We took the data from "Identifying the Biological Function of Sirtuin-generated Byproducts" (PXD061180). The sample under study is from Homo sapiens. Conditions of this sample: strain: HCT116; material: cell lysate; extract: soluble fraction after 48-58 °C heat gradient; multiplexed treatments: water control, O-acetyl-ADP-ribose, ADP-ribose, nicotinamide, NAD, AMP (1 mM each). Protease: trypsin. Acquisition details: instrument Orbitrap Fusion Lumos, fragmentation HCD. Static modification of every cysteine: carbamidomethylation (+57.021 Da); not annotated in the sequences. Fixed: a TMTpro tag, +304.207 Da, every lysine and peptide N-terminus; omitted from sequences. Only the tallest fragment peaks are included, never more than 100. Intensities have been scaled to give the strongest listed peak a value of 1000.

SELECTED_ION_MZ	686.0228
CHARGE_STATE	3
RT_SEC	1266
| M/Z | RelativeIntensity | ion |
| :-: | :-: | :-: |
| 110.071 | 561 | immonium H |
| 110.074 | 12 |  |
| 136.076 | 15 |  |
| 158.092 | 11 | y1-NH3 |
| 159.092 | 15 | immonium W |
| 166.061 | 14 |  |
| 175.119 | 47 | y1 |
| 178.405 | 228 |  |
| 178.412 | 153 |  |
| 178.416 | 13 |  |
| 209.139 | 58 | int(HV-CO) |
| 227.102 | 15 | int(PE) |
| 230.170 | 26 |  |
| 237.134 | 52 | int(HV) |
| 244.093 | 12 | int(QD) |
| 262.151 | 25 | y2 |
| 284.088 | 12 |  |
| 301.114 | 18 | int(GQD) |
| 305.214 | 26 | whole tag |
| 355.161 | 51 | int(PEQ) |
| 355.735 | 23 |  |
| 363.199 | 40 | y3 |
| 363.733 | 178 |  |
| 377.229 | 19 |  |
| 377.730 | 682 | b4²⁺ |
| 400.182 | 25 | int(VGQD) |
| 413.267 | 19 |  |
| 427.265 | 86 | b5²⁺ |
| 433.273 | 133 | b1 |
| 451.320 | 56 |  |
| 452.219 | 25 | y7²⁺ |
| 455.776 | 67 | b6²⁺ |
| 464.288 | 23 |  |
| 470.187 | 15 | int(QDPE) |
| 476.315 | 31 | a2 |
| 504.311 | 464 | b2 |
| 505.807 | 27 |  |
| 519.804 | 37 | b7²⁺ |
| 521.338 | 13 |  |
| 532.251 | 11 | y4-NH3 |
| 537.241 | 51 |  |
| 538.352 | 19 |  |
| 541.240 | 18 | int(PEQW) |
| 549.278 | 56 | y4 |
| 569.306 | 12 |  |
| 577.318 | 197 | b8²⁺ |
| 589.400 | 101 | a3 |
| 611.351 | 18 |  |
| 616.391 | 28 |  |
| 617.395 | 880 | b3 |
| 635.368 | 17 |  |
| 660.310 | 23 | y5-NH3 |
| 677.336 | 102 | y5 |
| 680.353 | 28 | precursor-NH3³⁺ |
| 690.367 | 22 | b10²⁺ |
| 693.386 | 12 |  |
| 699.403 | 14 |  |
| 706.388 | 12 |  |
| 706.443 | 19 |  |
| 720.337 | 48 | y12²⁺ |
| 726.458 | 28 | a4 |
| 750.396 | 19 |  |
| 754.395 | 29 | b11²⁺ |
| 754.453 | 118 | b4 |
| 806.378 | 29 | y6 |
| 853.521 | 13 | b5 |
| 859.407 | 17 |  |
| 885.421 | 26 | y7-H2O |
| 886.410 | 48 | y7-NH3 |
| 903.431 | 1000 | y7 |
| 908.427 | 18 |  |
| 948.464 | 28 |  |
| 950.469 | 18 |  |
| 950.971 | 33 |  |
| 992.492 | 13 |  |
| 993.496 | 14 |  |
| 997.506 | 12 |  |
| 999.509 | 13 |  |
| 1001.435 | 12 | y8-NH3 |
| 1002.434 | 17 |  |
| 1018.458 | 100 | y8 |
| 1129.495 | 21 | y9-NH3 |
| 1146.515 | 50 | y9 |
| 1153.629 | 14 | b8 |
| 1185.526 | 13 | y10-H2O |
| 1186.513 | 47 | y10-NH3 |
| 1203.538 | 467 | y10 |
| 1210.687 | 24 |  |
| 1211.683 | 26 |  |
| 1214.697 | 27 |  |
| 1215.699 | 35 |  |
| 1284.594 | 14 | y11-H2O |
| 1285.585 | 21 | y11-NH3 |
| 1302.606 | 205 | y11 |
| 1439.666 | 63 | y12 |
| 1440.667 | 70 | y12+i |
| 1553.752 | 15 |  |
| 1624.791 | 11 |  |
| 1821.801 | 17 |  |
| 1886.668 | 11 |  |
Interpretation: QAIHVGQDPEQWTSR (near certain, 99%)
Formula: C83[13C]7H139N25[15N]2O28 | Matched intensity: 82% | Observed mass: 2055.047 Da | Peptide ends: one end was not made by the enzyme | Residues the ladder does not order: none